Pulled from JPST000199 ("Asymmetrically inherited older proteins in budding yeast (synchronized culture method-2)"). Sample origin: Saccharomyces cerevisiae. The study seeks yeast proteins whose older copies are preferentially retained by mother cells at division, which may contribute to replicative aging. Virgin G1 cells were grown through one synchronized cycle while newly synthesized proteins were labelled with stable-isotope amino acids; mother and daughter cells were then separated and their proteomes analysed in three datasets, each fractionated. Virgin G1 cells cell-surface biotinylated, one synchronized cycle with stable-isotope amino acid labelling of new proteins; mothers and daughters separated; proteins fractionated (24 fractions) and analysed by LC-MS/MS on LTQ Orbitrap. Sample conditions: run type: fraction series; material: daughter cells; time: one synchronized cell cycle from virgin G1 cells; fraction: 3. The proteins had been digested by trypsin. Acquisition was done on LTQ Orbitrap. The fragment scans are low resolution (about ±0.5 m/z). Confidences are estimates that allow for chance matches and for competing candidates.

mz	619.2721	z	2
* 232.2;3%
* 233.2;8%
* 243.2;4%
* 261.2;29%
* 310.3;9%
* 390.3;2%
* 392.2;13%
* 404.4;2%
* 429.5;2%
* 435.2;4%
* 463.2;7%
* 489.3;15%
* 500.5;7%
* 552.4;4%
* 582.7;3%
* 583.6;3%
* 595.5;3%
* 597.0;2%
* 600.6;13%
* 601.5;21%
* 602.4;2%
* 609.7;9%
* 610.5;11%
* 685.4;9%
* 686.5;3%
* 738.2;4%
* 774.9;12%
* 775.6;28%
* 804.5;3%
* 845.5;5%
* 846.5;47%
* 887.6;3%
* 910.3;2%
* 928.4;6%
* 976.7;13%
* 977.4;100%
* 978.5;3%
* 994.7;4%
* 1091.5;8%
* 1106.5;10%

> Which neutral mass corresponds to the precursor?
Taking the proton mass 1.00728 off the m/z and then multiplying by 2 gives 1236.530 Da.

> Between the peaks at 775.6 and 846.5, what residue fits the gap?
Difference 70.9, in line with alanine (A) (residue mass 71.0).

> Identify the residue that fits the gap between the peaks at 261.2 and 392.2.
The residue matching the gap of 131.0 is methionine (M), residue mass 131.0.

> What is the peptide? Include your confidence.
MEMAC[+57.0215]DALYK[+6.0201] (confidence 0.99)

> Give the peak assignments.
y3+ = 429.5; y4+ = 500.5; y6+ = 775.6; y7+ = 846.5; y8+ = 977.4; y8++ = 489.3; y9+ = 1106.5; b2+ = 261.2; b3+ = 392.2; b4+ = 463.2; b6+ = 738.2; b2-H2O+ = 243.2; a2+ = 233.2; a4+ = 435.2; parent-H2O++ = 610.5; y8+ iso1 = 978.5

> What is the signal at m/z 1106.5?
That peak, m/z 1106.5, is y9+: the last 9 residues (EMACDALYK), charge 1+.